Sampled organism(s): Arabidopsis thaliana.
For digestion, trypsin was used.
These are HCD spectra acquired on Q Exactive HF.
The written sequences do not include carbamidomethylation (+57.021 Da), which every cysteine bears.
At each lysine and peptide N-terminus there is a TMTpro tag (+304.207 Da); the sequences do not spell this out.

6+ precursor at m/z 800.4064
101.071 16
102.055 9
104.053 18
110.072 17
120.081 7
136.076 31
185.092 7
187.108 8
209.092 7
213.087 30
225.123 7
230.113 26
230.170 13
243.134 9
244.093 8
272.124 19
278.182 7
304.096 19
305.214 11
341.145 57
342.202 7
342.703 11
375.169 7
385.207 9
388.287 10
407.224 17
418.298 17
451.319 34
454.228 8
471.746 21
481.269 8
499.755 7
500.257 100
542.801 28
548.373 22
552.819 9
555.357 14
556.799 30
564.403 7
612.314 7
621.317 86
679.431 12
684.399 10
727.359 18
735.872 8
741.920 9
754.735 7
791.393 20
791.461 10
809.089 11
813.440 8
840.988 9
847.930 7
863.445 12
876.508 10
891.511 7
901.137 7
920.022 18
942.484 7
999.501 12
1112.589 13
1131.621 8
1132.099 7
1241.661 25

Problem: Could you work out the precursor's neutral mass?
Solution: It comes to 4796.395 Da, via (m/z − 1.00728) × 6.

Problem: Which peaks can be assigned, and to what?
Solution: [(101.071, "Q immonium"), (102.055, "E immonium"), (104.053, "M immonium"), (110.072, "H immonium"), (136.076, "Y immonium"), (185.092, "internal PD-CO"), (213.087, "internal PD"), (225.123, "internal IE-H2O"), (243.134, "internal IE"), (244.093, "internal DQ"), (272.124, "internal GDV"), (278.182, "b2^2+"), (304.096, "internal MGD"), (305.214, "intact tag"), (341.145, "internal PDQ"), (342.703, "b3^2+"), (385.207, "internal GDVL"), (407.224, "b4^2+"), (418.298, "b1"), (451.319, "y1"), (454.228, "internal PDQL"), (471.746, "b5^2+"), (500.257, "b6^2+"), (552.819, "y7^2+"), (555.357, "b2"), (556.799, "b7^2+"), (612.314, "b8-H2O^2+"), (621.317, "b8^2+"), (679.431, "y3"), (684.399, "b3"), (727.359, "b10^2+"), (741.920, "y10^2+"), (754.735, "y18^3+"), (791.393, "b11^2+"), (791.461, "y11^2+"), (809.089, "y19^3+"), (813.440, "b4"), (840.988, "y12^2+"), (847.930, "b12^2+"), (863.445, "y20^3+"), (876.508, "y13^2+"), (891.511, "y5"), (901.137, "y21^3+"), (920.022, "y14^2+"), (942.484, "b5"), (999.501, "b6"), (1112.589, "b7")]

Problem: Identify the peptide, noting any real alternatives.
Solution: IHEEEGIEPDQLMGDVLYYGDNHSAVVQLHGRPDVEK
ID confidence: firm

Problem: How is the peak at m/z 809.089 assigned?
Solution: Assignment for m/z 809.089: y19^3+, i.e. the last 19 residues (YGDNHSAVVQLHGRPDVEK), charge 3+.

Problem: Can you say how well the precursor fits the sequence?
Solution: Theoretical m/z 800.4073; mass error -1.1 ppm.